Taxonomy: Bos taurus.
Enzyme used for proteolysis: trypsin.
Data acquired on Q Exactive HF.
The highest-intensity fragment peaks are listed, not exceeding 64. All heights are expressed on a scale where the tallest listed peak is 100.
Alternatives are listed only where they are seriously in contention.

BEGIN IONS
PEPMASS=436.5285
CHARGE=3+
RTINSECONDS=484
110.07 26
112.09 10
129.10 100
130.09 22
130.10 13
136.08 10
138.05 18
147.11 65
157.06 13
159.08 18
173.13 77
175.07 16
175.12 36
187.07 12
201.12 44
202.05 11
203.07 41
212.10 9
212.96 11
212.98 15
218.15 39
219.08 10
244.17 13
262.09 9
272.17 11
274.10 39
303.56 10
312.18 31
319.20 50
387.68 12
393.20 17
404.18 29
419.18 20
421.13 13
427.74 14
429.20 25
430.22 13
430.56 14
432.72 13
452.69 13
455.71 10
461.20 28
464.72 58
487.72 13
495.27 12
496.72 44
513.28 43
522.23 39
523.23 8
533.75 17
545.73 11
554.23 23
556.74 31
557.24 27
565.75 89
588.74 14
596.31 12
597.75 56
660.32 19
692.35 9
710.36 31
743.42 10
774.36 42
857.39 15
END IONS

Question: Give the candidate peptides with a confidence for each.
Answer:
* ISDAM(+15.99)NM(+15.99)GHTAK 0.99

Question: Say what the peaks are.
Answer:
129.10 y1-H2O
565.75 y11-CH4SO++
173.13 a2
147.11 y1
464.72 y9-CH4SO++
597.75 y11++
319.20 y3
496.72 y9++
201.12 b2
513.28 y5
774.36 y7
203.07 internal SD
274.10 internal SDA
522.23 y10-CH4SO++
218.15 y2
710.36 y7-CH4SO
461.20 y8++
110.07 immonium H
429.20 y8-CH4SO++
554.23 y10++
130.09 y1-NH3
660.32 y6
159.08 internal DA-CO
175.07 internal SD-CO
857.39 y8-CH4SO
588.74 y11-H2O++
487.72 y9-H2O++
187.07 internal DA
387.68 y7++
495.27 y5-H2O
219.08 internal AM(+15.99)
262.09 internal M(+15.99)N

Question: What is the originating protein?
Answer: Ubiquinone biosynthesis protein COQ9, mitochondrial (COQ9, Q2NL34), residues 278 to 289.

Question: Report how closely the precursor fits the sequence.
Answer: The calculated m/z comes out at 436.5288, for an error of -0.7 ppm.

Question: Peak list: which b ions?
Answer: b2.

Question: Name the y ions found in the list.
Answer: y1, y2, y3, y5, y6, y7, y8, y9, y10 and y11.